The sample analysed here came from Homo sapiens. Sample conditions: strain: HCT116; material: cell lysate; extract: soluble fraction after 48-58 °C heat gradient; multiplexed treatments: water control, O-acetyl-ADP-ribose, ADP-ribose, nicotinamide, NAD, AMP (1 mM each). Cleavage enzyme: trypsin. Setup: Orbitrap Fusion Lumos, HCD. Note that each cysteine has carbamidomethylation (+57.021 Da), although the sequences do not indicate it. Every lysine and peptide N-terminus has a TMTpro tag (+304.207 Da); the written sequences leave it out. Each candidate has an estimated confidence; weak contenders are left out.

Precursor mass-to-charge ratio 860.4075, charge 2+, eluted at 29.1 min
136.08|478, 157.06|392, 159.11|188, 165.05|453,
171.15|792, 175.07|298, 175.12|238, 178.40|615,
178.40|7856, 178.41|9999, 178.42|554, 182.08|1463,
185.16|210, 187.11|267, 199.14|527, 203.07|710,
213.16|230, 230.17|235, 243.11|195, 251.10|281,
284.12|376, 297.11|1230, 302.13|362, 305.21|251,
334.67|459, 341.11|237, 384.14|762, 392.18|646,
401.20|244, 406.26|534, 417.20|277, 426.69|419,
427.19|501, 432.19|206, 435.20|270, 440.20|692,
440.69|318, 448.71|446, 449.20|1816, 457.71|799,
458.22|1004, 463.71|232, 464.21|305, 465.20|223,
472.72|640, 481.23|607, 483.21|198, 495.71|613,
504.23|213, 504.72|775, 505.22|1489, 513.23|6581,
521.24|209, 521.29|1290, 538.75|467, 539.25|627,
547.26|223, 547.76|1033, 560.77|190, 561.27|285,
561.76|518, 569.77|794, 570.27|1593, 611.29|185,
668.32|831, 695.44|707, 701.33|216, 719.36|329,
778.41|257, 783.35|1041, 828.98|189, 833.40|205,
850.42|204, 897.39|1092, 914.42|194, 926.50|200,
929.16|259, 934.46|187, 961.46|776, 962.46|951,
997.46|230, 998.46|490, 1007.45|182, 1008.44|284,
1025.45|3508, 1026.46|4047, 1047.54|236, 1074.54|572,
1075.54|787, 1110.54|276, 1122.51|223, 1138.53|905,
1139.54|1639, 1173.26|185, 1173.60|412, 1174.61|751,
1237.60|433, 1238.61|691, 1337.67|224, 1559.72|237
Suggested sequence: TDM[Oxidation]DNQIVVSDY
ID confidence: 99%
PTMs: oxidation on M3
Monoisotopic mass: 1718.7994 Da
Intensity explained: 26%
Bonds covered: 11 of 11
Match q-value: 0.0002
Species: Homo sapiens
Measured neutral mass: 1718.800 Da
Order not shown by the fragments: none
Fragment matches: 182.08 y1 +Y | 297.11 y2 +D | 384.14 y3 +S | 483.21 y4 +V | 406.26 b1 +T | 521.29 b2 +D | 668.32 b3 +M[Oxidation] | 783.35 b4 +D | 897.39 b5 +N | 1025.45 b6 +Q | 1138.53 b7 +I | 1237.60 b8 +V | 465.20 y4-H2O | 719.36 b4-CH4SO | 833.40 b5-CH4SO | 961.46 b6-CH4SO | 1007.45 b6-H2O | 1074.54 b7-CH4SO | 1173.60 b8-CH4SO | 1110.54 a7 | 136.08 immonium Y | 305.21 tag ion | 1026.46 b6 iso1